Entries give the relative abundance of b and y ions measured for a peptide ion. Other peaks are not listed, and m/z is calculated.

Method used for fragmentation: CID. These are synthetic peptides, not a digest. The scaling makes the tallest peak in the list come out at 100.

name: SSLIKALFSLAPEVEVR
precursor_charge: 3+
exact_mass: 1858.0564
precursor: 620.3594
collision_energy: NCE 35
peak_list:
- [274.187, 3, "y2"]
- [364.701, 56, "y6²⁺"]
- [400.219, 9, "y7²⁺"]
- [401.239, 3, "b4"]
- [403.230, 2, "y3"]
- [456.761, 1, "y8²⁺"]
- [474.282, 2, "b9²⁺"]
- [502.298, 6, "y4"]
- [529.334, 2, "b5"]
- [530.824, 29, "b10²⁺"]
- [566.342, 42, "b11²⁺"]
- [573.811, 2, "y10²⁺"]
- [600.372, 2, "b6"]
- [631.341, 3, "y5"]
- [679.390, 1, "b13²⁺"]
- [713.456, 2, "b7"]
- [728.394, 100, "y6"]
- [728.924, 45, "b14²⁺"]
- [729.919, 12, "y13²⁺"]
- [786.461, 2, "y14²⁺"]
- [793.445, 2, "b15²⁺"]
- [799.431, 10, "y7"]
- [842.980, 4, "b16²⁺"]
- [860.524, 2, "b8"]
- [947.556, 3, "b9"]
- [1060.640, 4, "b10"]
- [1131.677, 14, "b11"]

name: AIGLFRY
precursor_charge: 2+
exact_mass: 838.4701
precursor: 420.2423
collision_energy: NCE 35
peak_list:
- [182.081, 3, "y1"]
- [185.128, 26, "b2"]
- [242.150, 5, "b3"]
- [328.182, 3, "y5²⁺"]
- [329.705, 4, "b6²⁺"]
- [338.182, 2, "y2"]
- [355.234, 15, "b4"]
- [384.724, 8, "y6²⁺"]
- [485.251, 25, "y3"]
- [502.302, 2, "b5"]
- [598.335, 4, "y4"]
- [655.356, 100, "y5"]
- [658.404, 6, "b6"]

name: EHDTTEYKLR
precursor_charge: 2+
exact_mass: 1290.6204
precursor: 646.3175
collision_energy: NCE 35
peak_list:
- [267.109, 30, "b2"]
- [382.136, 20, "b3"]
- [416.298, 10, "y3"]
- [513.267, 20, "y8²⁺"]
- [579.361, 60, "y4"]
- [581.796, 100, "y9²⁺"]
- [584.231, 10, "b5"]
- [708.404, 20, "y5"]
- [809.452, 20, "y6"]
- [876.337, 20, "b7"]
- [910.499, 80, "y7"]
- [1025.526, 70, "y8"]